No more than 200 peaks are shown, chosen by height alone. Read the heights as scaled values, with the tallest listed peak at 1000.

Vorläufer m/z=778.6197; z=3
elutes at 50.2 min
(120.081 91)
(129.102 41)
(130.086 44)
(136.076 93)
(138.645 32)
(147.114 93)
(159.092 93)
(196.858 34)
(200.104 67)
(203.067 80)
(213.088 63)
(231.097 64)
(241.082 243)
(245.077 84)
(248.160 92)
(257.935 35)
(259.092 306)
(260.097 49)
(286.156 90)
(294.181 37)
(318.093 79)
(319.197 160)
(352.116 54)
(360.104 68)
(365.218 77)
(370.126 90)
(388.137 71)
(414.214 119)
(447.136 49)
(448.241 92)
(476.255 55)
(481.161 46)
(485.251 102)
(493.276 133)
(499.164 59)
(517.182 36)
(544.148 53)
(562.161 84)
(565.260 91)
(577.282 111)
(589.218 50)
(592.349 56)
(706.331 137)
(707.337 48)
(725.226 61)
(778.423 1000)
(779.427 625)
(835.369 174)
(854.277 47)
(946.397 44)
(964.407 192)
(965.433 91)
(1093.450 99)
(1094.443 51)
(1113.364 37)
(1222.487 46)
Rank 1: SDDEDYEEEEEEEEEEATK
Certainty: confident, 99%
Could also be: -
Molecular formula: C92H132N20O51 | Explained intensity: 47% | Bonds covered: 16 of 18 | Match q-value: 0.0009 | Organism: Homo sapiens | Observed mass: 2332.837 Da | Order not fixed by the main ion series: S1-D2
Labelled peaks: 147.114 [y1] | 248.160 [y2] | 319.197 [y3] | 448.241 [y4] | 577.282 [y5] | 706.331 [y6] | 835.369 [y7] | 964.407 [y8] | 1093.450 [y9] | 1222.487 [y10] | 203.067 [b2] | 318.093 [b3] | 447.136 [b4] | 562.161 [b5] | 725.226 [b6] | 854.277 [b7] | 129.102 [y1-H2O] | 130.086 [y1-NH3] | 946.397 [y8-H2O] | 544.148 [b5-H2O] | 231.097 [int(EE-CO)] | 241.082 [int(EE-H2O)] | 245.077 [int(DE)] | 259.092 [int(EE)] | 360.104 [int(DDE)] | 370.126 [int(EEE-H2O)] | 388.137 [int(EEE)] | 136.076 [imm Y] | 260.097 [int(EE) isotope] | 707.337 [y6 isotope]

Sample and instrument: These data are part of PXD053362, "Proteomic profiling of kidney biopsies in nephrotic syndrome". Species of origin: Homo sapiens. Sample conditions: material: laser-microdissected kidney biopsy tissue (FFPE); clinical group: idiopathic nephrotic syndrome. The proteins were cleaved with trypsin. Spectra were recorded on Orbitrap Exploris 480 using HCD fragmentation.